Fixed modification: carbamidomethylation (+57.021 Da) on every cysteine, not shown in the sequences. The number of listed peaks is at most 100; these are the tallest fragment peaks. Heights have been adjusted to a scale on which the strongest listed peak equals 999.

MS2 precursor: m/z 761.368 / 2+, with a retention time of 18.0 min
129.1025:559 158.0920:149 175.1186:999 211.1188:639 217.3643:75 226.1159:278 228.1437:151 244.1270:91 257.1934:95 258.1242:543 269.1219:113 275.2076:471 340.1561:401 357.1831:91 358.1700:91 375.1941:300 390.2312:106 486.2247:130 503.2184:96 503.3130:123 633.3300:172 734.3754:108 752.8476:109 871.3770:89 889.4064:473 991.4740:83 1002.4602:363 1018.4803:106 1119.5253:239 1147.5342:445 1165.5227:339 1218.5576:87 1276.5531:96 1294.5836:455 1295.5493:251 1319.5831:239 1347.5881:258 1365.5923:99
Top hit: AREYLEQQEAER
Est. probability: 0.99
PTMs: none
Molecular formula: C63H100N20O24
Monoisotopic mass: 1520.7219 Da
Matched intensity: 63%
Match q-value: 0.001
Protein match: Transcription termination/antitermination protein NusA (nusA, N0BCN7)
Residues: 417-428
Residues the ladder does not order: A1-R2, E6-Q8
Matched peaks: 158.0920 [y1-17], 175.1186 [y1], 211.1188 [b2-17], 228.1437 [b2], 340.1561 [b3-17], 357.1831 [b3], 358.1700 [y3-17], 375.1941 [y3], 486.2247 [y4-18], 503.2184 [b4-17], 633.3300 [b5], 752.8476 [prec-17^2], 871.3770 [y7-18], 889.4064 [y7], 1002.4602 [y8], 1018.4803 [b8], 1147.5342 [b9], 1165.5227 [y9], 1218.5576 [b10], 1276.5531 [y10-18], 1294.5836 [y10], 1347.5881 [b11]

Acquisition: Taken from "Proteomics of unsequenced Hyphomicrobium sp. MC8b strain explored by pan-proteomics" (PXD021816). Biological source: Hyphomicrobium sp. MC8b. Sample conditions: strain: MC8b; material: cells; medium: mineral minimal medium; time: exponential phase; genome: PRJEB40967. Digestion was done with trypsin. Run on Q Exactive HF.